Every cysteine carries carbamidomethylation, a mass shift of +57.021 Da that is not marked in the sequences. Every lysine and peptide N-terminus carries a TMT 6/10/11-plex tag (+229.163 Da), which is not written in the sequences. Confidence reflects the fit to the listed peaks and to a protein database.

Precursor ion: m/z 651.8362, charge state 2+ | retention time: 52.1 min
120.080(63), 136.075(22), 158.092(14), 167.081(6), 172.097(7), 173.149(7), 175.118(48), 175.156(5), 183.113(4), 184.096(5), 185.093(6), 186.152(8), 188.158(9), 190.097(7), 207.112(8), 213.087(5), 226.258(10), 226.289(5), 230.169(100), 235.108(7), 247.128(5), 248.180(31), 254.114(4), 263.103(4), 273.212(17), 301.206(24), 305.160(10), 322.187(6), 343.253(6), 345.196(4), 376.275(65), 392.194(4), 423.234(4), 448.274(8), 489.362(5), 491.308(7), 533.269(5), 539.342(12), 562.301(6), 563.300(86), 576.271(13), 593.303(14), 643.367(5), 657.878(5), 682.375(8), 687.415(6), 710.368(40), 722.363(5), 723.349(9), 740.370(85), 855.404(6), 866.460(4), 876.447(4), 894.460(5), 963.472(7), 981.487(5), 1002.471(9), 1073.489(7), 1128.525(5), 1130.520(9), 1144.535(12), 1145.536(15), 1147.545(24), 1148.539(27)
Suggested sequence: AFDFPSSFR
Estimated confidence: 99%
Error: -2.2 ppm
Matched intensity: 63%
Cleavages seen: 7 of 8
Observed mass: 1301.658 Da
Order not shown by the fragments: P5-S6
Interpreted peaks:
120.080(63) Imm-F, 136.075(22) ?, 158.092(14) y1-NH3, 167.081(6) internal PS-H2O, 172.097(7) ?, 173.149(7) ?, 175.118(48) y1, 175.156(5) ?, 183.113(4) ?, 184.096(5) ?, 185.093(6) internal PS, 186.152(8) ?, 188.158(9) ?, 190.097(7) ?, 207.112(8) internal SF-CO, 213.087(5) ?, 226.258(10) ?, 226.289(5) ?, 230.169(100) tag ion, 235.108(7) internal SF, 247.128(5) ?, 248.180(31) ?, 254.114(4) ?, 263.103(4) internal FD, 273.212(17) a1, 301.206(24) b1, 305.160(10) y2-NH3, 322.187(6) y2, 343.253(6) ?, 345.196(4) ?, 376.275(65) ?, 392.194(4) y3-NH3, 423.234(4) ?, 448.274(8) b2, 489.362(5) ?, 491.308(7) ?, 533.269(5) ?, 539.342(12) ?, 562.301(6) ?, 563.300(86) b3, 576.271(13) y5-NH3, 593.303(14) y5, 643.367(5) ?, 657.878(5) ?, 682.375(8) a4, 687.415(6) ?, 710.368(40) b4, 722.363(5) y6-H2O, 723.349(9) y6-NH3, 740.370(85) y6, 855.404(6) y7, 866.460(4) a6, 876.447(4) b6-H2O, 894.460(5) b6, 963.472(7) b7-H2O, 981.487(5) b7, 1002.471(9) y8, 1073.489(7) ?, 1128.525(5) ?, 1130.520(9) ?, 1144.535(12) ?, 1145.536(15) ?, 1147.545(24) ?, 1148.539(27) ?

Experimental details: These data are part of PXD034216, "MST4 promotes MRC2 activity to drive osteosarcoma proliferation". Taxon: Homo sapiens. Recorded for this sample: strain: SaOS-2; material: osteosarcoma cells; tmt mix: MST4 overexpression and empty vector control, three replicates each. Digestion: trypsin. Acquired on Orbitrap Fusion with HCD.